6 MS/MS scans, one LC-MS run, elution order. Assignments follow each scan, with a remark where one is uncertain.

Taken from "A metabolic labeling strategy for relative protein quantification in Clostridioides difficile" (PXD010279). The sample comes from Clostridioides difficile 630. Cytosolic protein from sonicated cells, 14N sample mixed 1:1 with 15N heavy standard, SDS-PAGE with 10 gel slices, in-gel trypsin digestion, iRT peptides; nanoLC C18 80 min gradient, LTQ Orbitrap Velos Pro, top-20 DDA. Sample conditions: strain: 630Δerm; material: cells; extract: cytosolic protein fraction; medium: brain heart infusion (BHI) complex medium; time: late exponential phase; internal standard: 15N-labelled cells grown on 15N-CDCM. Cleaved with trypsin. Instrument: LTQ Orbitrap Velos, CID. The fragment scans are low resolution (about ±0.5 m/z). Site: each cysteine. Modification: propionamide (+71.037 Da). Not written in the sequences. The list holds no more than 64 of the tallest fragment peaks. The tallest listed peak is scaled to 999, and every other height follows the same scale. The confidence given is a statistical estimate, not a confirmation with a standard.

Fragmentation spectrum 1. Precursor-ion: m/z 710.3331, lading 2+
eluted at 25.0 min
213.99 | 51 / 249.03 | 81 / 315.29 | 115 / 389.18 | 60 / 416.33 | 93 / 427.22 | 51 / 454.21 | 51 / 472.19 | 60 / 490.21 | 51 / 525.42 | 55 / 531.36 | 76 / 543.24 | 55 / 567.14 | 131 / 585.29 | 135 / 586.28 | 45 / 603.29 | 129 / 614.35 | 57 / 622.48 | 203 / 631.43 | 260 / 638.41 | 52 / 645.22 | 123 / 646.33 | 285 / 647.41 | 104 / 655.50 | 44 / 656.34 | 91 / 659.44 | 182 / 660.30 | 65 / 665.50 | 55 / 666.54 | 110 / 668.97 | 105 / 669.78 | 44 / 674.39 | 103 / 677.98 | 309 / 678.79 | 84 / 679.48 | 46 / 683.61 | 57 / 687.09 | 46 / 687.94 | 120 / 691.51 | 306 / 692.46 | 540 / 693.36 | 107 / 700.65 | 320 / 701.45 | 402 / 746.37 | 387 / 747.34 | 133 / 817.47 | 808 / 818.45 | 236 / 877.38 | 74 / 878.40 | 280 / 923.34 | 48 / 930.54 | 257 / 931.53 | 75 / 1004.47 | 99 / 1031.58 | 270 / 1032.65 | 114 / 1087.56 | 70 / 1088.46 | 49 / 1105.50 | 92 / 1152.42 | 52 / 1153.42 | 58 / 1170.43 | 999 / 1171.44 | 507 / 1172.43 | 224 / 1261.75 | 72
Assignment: SAN(deam)DTIASQDTPAK (prob. 0.95)
Labelled peaks: 315.29 is y3, 389.18 is b4, 416.33 is y4, 472.19 is b5-H2O, 490.21 is b5, 531.36 is y5, 585.29 is b6-H2O, 603.29 is b6, 622.48 is y12-H2O^2, 631.43 is y12^2, 646.33 is a7, 656.34 is b7-H2O, 659.44 is y6, 660.30 is y6 isotope, 674.39 is b7, 701.45 is parent-H2O^2, 746.37 is y7, 747.34 is y7 isotope, 817.47 is y8, 818.45 is y8 isotope, 930.54 is y9, 931.53 is y9 isotope, 1004.47 is b10, 1031.58 is y10, 1032.65 is y10 isotope, 1087.56 is b11-H2O, 1105.50 is b11, 1261.75 is y12

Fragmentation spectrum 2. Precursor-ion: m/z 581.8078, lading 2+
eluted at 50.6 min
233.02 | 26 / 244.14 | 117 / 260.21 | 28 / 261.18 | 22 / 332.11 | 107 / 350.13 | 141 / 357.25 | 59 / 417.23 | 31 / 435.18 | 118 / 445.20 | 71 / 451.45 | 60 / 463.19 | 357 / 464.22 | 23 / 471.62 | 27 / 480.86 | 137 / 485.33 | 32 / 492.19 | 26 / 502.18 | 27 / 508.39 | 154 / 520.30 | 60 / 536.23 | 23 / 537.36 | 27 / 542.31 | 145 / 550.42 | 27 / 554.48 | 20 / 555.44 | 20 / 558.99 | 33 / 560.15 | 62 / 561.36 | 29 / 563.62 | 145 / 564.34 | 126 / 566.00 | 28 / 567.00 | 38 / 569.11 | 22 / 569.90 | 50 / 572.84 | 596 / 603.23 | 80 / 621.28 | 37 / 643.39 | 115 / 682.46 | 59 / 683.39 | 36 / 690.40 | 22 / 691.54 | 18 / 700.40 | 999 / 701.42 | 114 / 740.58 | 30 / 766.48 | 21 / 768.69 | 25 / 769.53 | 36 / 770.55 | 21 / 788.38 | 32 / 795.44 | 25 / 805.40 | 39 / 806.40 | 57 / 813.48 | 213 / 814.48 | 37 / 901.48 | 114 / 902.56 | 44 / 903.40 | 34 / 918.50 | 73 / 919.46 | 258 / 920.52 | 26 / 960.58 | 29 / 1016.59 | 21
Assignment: N(deam)SFIGTGQLPK (prob. 0.65); N(deam)SFLGTGQLPK (prob. 0.30)
Labelled peaks, assuming the first: 244.14 is y2, 332.11 is b3-H2O, 350.13 is b3, 357.25 is y3, 435.18 is a4, 445.20 is b4-H2O, 463.19 is b4, 464.22 is b4 isotope, 480.86 is y9^2, 485.33 is y4, 502.18 is b5-H2O, 520.30 is b5, 542.31 is y5, 572.84 is parent-H2O^2, 603.23 is b6-H2O, 621.28 is b6, 643.39 is y6, 682.46 is y7-H2O, 700.40 is y7, 701.42 is y7 isotope, 788.38 is b8-H2O, 795.44 is y8-H2O, 806.40 is b8, 813.48 is y8, 814.48 is y8 isotope, 901.48 is b9-H2O, 919.46 is b9, 920.52 is b9 isotope, 960.58 is y9, 1016.59 is b10

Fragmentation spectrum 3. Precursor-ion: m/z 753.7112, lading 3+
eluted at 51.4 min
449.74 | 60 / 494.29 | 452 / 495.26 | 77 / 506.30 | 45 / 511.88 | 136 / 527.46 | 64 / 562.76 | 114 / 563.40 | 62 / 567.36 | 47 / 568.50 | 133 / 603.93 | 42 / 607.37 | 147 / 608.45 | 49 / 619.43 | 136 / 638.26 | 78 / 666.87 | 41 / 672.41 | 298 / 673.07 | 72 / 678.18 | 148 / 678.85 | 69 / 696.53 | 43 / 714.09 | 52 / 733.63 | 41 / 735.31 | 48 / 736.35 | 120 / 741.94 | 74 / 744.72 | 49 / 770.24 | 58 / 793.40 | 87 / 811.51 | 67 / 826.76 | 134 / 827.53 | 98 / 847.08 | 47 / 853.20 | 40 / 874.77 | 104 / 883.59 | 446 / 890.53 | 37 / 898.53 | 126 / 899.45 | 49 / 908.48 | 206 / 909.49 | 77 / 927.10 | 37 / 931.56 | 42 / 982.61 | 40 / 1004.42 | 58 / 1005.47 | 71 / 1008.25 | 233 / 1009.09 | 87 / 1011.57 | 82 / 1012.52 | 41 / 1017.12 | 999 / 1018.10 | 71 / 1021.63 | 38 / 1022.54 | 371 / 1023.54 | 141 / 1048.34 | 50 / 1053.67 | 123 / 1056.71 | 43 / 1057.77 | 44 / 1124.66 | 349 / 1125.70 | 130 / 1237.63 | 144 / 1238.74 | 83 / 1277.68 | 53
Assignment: IIPNEASQEAALNN(deam)GEISLM(ox)K (prob. 0.98)
Labelled peaks: 494.29 is y4, 495.26 is y4 isotope, 511.88 is y9^2, 527.46 is b10^2, 562.76 is b11^2, 567.36 is b5, 568.50 is y10^2, 603.93 is y11^2, 607.37 is y5, 608.45 is y5 isotope, 619.43 is b12^2, 736.35 is y6, 793.40 is y7, 811.51 is y15^2, 826.76 is b16^2, 847.08 is y16^2, 883.59 is b17^2, 890.53 is y8-H2O, 908.48 is y8, 909.49 is y8 isotope, 927.10 is b18^2, 982.61 is b9, 1005.47 is y9-NH3, 1008.25 is y19-H2O^2, 1017.12 is y19^2, 1022.54 is y9, 1023.54 is y9 isotope, 1053.67 is b10, 1124.66 is b11, 1125.70 is b11 isotope, 1237.63 is b12, 1238.74 is b12 isotope, 1277.68 is y12

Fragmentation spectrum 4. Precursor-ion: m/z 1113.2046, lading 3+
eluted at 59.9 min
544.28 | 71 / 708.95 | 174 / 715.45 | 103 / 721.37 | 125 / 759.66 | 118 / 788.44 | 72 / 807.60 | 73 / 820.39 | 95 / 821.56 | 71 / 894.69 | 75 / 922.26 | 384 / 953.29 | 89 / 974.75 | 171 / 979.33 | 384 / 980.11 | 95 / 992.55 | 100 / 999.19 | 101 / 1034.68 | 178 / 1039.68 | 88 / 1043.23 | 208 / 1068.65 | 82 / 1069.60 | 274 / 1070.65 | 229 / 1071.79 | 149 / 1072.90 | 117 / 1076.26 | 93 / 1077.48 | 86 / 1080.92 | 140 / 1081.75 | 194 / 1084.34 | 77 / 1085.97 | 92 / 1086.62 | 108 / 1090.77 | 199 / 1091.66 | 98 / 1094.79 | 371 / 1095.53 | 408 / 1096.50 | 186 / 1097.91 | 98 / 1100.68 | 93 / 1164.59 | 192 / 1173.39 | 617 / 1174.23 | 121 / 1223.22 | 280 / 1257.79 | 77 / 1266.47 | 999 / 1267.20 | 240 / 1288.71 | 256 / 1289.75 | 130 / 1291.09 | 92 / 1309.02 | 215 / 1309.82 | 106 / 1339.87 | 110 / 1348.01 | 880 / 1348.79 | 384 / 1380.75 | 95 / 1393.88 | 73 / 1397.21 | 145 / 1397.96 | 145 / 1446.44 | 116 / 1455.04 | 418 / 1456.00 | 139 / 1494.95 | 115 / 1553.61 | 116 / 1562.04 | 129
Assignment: ITDVDVYSVEMQN(deam)PDITKPAGAGDVPEANYK (prob. 0.45); ITDVDVYSVEMQNPDITKPAGAGDVPEANYK picked at isotope +1 (prob. 0.40)
Labelled peaks, assuming the first: 544.28 is b5, 708.95 is y14^2, 721.37 is y6, 759.66 is y15^2, 788.44 is b7-H2O, 820.39 is y7, 922.26 is y18^2, 979.33 is y19^2, 992.55 is y9 or b9, 1034.68 is y20-H2O^2, 1164.59 is b22-H2O^2 or y22-H2O^2, 1173.39 is y22^2 or b22^2, 1223.22 is y23^2, 1257.79 is y24-H2O^2, 1266.47 is y24^2, 1288.71 is y13, 1289.75 is y13 isotope, 1309.02 is b25^2, 1348.01 is y25^2, 1380.75 is b12, 1397.96 is y26^2, 1455.04 is y27^2

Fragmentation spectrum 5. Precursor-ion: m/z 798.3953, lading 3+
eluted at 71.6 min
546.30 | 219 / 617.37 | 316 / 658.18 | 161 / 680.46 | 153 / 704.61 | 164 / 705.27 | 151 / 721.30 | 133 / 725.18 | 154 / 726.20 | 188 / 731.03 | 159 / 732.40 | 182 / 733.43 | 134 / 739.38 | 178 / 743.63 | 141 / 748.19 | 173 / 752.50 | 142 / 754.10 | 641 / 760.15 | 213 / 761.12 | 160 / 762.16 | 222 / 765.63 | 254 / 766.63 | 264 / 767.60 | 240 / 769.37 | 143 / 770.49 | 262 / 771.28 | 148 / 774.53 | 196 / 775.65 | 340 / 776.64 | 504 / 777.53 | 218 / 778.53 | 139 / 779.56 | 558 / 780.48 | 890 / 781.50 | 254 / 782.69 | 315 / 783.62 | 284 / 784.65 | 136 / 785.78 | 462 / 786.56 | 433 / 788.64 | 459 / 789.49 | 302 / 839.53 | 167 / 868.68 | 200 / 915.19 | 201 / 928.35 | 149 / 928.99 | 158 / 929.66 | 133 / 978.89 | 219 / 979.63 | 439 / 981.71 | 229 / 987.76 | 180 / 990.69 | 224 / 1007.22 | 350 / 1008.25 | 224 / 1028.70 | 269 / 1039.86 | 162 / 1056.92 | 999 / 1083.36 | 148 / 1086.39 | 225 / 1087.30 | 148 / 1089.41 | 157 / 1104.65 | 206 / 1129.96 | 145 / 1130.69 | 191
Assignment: TLVVGLTEKYPLYEEYNVM(ox)D picked at isotope +1 (prob. 0.99)
Labelled peaks: 658.18 is b12^2, 739.38 is b13^2, 868.68 is b15^2, 915.19 is y7, 990.69 is y16^2, 1007.22 is b17^2, 1056.92 is b18^2, 1104.65 is b10

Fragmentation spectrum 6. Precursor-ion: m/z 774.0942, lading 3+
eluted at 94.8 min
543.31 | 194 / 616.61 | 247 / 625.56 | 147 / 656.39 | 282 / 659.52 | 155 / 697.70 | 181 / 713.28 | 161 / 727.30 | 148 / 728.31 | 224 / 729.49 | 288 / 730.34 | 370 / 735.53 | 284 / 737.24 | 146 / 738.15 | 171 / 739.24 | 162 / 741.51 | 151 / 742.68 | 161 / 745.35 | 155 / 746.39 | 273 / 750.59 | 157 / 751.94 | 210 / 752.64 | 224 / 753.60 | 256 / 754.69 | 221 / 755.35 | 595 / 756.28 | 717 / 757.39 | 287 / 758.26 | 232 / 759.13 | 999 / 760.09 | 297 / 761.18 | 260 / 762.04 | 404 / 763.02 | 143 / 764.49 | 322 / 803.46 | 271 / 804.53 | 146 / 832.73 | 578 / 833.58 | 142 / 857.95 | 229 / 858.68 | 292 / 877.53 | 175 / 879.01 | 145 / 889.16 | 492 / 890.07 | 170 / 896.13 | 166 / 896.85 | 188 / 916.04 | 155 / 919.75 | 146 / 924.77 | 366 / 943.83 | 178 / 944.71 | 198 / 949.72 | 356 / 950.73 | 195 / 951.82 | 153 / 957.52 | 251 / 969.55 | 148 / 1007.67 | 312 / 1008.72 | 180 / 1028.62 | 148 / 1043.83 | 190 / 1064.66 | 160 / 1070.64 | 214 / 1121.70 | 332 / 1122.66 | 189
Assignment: DIDKAIFPGIQGGPLEHIIASK picked at isotope +1 (prob. 0.98)
Labelled peaks: 543.31 is b5, 625.56 is y12^2, 656.39 is b6, 759.13 is y15^2, 762.04 is b15^2, 803.46 is b7, 804.53 is b7 isotope, 832.73 is y16^2, 889.16 is y17^2, 924.77 is y18^2, 957.52 is b9, 1007.67 is y9, 1008.72 is y9 isotope, 1043.83 is b20^2, 1064.66 is y10, 1070.64 is b10, 1121.70 is y11, 1122.66 is y11 isotope